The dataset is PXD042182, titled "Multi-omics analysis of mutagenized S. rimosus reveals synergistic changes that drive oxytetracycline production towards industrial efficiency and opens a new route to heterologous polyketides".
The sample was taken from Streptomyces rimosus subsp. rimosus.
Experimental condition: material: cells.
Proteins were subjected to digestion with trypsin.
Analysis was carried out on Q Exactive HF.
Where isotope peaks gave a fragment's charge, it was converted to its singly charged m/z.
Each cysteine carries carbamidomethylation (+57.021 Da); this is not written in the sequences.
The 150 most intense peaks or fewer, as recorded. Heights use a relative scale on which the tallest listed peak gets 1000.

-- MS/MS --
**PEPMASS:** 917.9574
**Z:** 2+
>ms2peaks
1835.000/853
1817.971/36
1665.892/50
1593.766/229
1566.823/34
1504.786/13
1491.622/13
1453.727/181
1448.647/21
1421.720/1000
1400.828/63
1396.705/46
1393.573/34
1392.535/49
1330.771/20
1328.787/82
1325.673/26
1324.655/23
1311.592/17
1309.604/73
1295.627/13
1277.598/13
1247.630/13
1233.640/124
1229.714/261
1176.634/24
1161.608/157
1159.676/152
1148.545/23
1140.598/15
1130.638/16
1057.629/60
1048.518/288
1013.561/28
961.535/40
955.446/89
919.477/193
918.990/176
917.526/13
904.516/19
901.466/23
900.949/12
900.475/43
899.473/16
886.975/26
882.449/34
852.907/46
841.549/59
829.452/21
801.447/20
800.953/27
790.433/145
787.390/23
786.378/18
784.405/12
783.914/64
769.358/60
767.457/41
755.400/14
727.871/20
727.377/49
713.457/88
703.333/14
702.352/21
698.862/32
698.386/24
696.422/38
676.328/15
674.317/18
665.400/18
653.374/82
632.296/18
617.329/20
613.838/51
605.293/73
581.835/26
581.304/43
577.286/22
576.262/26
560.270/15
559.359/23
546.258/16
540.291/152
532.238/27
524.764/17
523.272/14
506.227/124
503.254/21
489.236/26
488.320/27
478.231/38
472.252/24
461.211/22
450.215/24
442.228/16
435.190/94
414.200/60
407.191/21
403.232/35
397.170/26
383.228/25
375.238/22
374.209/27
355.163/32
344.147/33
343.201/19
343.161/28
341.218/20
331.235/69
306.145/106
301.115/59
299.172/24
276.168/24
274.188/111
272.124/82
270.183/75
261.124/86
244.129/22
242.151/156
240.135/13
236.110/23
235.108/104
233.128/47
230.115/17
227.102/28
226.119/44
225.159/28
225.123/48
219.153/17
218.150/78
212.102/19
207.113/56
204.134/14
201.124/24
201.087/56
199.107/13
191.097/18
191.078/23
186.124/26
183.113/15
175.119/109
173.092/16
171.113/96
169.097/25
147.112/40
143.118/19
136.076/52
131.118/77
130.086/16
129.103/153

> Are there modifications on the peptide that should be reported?
Negative.

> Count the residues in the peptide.
Length: 15 residues.

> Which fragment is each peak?
imm Y 136.08 | y1 175.12 | b2-NH3 225.12 | b2 242.15 | y2 274.19 | b3 299.17 | internal QGD 301.12 | internal PYI 374.21 | b4-NH3 397.17 | y3 403.23 | b4 414.20 | internal DPYI 489.24 | internal PYIE 503.25 | y8 2+ 524.76 | y4 540.29 | y9 2+ 581.30 | internal PYIEE 632.30 | y5 653.37 | b6 674.32 | y11-H2O 2+ 702.35 | internal PYIEEH 769.36 | y6 790.43 | y14-NH3 2+ 852.91 | y7-H2O 901.47 | y8 1048.52 | y9 1161.61 | b11 1295.63 | y10 1324.66 | y11 1421.72 | y13 1593.77

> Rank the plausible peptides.
LQGDPYIEEHIHEVR
Confidence: confident, 99%

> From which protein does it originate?
Mycothiol S-conjugate amidase (mca2, A0ABY3YZN6), residues 53 to 67.

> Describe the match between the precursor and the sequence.
Calc. m/z 917.9578, error -0.4 ppm.